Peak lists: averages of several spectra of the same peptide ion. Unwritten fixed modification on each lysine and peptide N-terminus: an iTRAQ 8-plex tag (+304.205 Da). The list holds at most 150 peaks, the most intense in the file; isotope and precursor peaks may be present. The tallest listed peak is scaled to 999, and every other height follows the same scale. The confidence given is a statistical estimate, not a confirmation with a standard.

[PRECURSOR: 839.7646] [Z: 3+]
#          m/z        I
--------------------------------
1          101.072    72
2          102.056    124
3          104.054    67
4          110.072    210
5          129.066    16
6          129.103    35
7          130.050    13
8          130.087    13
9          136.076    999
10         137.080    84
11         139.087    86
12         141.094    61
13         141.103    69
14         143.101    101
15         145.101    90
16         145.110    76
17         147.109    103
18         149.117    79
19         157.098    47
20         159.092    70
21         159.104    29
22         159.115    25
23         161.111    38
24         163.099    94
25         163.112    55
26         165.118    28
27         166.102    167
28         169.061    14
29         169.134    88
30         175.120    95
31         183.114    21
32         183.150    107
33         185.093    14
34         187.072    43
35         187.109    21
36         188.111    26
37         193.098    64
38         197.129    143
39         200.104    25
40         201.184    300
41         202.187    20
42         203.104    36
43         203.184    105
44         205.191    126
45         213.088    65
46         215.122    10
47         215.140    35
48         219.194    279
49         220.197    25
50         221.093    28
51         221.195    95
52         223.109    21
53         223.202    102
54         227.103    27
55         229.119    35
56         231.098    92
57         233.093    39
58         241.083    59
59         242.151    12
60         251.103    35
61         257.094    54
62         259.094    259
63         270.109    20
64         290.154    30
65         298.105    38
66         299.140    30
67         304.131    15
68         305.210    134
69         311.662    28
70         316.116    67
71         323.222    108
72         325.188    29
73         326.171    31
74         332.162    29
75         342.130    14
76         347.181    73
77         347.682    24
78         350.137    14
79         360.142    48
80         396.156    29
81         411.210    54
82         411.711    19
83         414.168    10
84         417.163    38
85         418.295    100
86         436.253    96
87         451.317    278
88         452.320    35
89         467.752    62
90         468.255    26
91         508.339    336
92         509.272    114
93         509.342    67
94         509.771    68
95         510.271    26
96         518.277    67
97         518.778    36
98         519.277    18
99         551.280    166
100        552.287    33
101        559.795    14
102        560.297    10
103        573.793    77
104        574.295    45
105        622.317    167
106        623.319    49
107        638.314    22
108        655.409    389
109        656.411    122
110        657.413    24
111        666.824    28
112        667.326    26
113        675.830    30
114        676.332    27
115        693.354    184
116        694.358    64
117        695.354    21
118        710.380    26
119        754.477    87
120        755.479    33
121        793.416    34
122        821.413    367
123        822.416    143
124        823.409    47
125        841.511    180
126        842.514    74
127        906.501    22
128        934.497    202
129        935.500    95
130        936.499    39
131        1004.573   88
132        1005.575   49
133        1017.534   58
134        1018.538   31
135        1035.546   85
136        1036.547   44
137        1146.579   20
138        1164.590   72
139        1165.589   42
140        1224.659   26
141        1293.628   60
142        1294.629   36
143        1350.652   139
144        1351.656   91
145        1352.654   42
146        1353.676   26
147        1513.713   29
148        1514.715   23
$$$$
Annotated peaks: 451.317 y1+, 508.339 y2+, 655.409 y3+, 754.477 y4+, 841.511 y5+, 1004.573 y6+, 1224.659 y8+, 436.253 b1+, 551.280 b2+, 622.317 b3+, 693.354 b4+, 821.413 b5+, 934.497 b6+, 1035.546 b7+, 1164.590 b8+, 1293.628 b9+, 1350.652 b10+, 1513.713 b11+, 1017.534 b7-H2O+, 1146.579 b8-H2O+, 793.416 a5+, 906.501 a6+, 159.115 internal-SV-CO, 187.072 internal-DA, 187.109 internal-SV, 193.098 internal-GY-CO, 197.129 internal-LT-H2O, 200.104 internal-AQ, 203.104 internal-TE-CO, 213.088 internal-TE-H2O, 215.140 internal-LT, 221.093 internal-GY, 223.109 internal-YS-CO, 231.098 internal-TE, 233.093 internal-YS-H2O, 241.083 internal-EE-H2O, 242.151 internal-QL, 251.103 internal-YS, 259.094 internal-EE, 298.105 internal-EEG-H2O, 316.116 internal-EEG, 342.130 internal-TEE-H2O, 350.137 internal-EGY, 360.142 internal-TEE, 396.156 internal-YYS-H2O, 414.168 internal-YYS, 417.163 internal-TEEG, 101.072 Imm-Q, 102.056 Imm-E, 104.054 Imm-M, 136.076 Imm-Y, 305.210 tag ion, 137.080 Imm-Y isotope, 452.320 y1+ isotope, 509.342 y2+ isotope, 552.287 b2+ isotope, 623.319 b3+ isotope, 656.411 y3+ isotope, 657.413 y3+ 2nd isotope, 694.358 b4+ isotope, 695.354 b4+ 2nd isotope, 755.479 y4+ isotope, 822.416 b5+ isotope, 823.409 b5+ 2nd isotope, 842.514 y5+ isotope, 935.500 b6+ isotope, 936.499 b6+ 2nd isotope, 1005.575 y6+ isotope, 1018.538 b7-H2O+ isotope, 1036.547 b7+ isotope, 1165.589 b8+ isotope, 1294.629 b9+ isotope, 1351.656 b10+ isotope, 1352.654 b10+ 2nd isotope, 1353.676 b10+ 3rd isotope, 1514.715 b11+ isotope
Call: MDAAQLTEEGYYSVFGK, 0.99
Theoretical neutral mass: 2516.2719 Da | Protein match: Aconitate hydratase B (acnB, P36683) | Protein positions: 743-759

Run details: Derived from Escherichia coli. Note that fragmentation was by HCD.